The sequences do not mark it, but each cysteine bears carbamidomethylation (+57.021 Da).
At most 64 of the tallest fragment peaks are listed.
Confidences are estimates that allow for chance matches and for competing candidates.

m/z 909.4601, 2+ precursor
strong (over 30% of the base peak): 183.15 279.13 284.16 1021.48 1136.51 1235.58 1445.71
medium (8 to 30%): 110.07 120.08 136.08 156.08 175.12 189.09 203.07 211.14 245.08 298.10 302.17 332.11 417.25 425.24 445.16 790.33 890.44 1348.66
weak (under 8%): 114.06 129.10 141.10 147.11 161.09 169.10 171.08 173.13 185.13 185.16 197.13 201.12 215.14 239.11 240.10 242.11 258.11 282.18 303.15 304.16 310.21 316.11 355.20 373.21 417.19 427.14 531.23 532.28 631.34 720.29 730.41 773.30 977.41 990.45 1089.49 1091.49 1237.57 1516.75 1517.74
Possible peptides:
- TSLAPIVDMCVVDLER (0.99)
PTMs: only the fixed ones
Theoretical neutral mass: 1816.9063 Da
Precursor mass error: -0.4 ppm
Matched intensity: 66%
Bond coverage: 14 of 15
Observed mass: 1816.906 Da
Order not fixed by the main ion series: T1-S2
Fragment ions: 1445.71 = y12, 284.16 = b3-18, 1136.51 = y9, 1235.58 = y10, 183.15 = int PI-28, 1021.48 = y8, 417.25 = y3, 211.14 = int PI, 302.17 = b3, 175.12 = y1, 189.09 = b2, 890.44 = y7, 425.24 = int PIVD, 1348.66 = y11, 310.21 = int PIV, 373.21 = b4, 532.28 = y4, 169.10 = int AP, 171.08 = b2-18, 201.12 = int SL, 730.41 = y6, 631.34 = y5, 282.18 = int LAP, 161.09 = a2, 141.10 = int AP-28, 304.16 = y2, 173.13 = int SL-28, 355.20 = b4-18, 185.13 = int LA, 1516.75 = y13

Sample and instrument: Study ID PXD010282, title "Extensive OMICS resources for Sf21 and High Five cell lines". Species in the dataset: Spodoptera frugiperda and Trichoplusia ni. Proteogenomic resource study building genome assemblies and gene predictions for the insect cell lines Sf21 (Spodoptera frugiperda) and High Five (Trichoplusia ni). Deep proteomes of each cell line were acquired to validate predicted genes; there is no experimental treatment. Digestion protease: trypsin. Where isotope peaks gave a fragment's charge, it was converted to its singly charged m/z.